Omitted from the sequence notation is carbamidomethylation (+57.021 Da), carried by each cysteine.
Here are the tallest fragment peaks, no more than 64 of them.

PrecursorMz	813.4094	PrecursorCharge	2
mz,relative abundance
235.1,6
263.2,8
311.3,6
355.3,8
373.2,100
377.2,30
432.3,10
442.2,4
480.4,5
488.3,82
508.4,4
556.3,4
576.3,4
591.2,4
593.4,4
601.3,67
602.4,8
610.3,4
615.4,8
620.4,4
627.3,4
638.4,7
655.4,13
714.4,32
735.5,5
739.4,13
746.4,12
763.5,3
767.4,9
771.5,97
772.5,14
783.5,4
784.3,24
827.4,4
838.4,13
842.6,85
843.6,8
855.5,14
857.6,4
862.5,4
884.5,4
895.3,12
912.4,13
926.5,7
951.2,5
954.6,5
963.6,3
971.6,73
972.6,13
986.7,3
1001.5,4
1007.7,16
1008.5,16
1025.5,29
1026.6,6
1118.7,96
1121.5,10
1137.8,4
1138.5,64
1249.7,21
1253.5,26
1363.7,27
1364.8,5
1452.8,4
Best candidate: YVNMFEAGIIDPTR - 0.99
Modifications: none
Molecular formula: C73H112N18O22S
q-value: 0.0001
Observed mass: 1624.804 Da
Order not shown by the fragments: Y1-V2, P12-R14
Annotation: 373.2 y3; 488.3 y4; 601.3 y5; 714.4 y6; 771.5 y7; 842.6 y8; 971.6 y9; 1118.7 y10; 1249.7 y11; 1363.7 y12; 263.2 b2; 377.2 b3; 655.4 b5; 784.3 b6; 855.5 b7; 912.4 b8; 1025.5 b9; 1138.5 b10; 1253.5 b11; 355.3 y3-H2O; 954.6 y9-NH3; 638.4 b5-NH3; 767.4 b6-NH3; 838.4 b7-NH3; 895.3 b8-NH3; 1008.5 b9-NH3; 1121.5 b10-NH3; 235.1 a2; 480.4 a4; 627.3 a5; 827.4 a7; 884.5 a8; 602.4 y5 isotope; 772.5 y7 isotope; 843.6 y8 isotope; 972.6 y9 isotope; 1026.6 b9 isotope; 1364.8 y12 isotope

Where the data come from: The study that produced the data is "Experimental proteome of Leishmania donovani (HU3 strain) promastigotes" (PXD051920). Species of origin: Leishmania donovani. The sample: strain: HU3; material: promastigote cells; time: mid-logarithmic growth phase; medium: RPMI with 10% fetal bovine serum and hemin. Proteins were digested with trypsin. Instrument for these spectra: LTQ Orbitrap Velos. The fragment scans are low resolution (about ±0.5 m/z).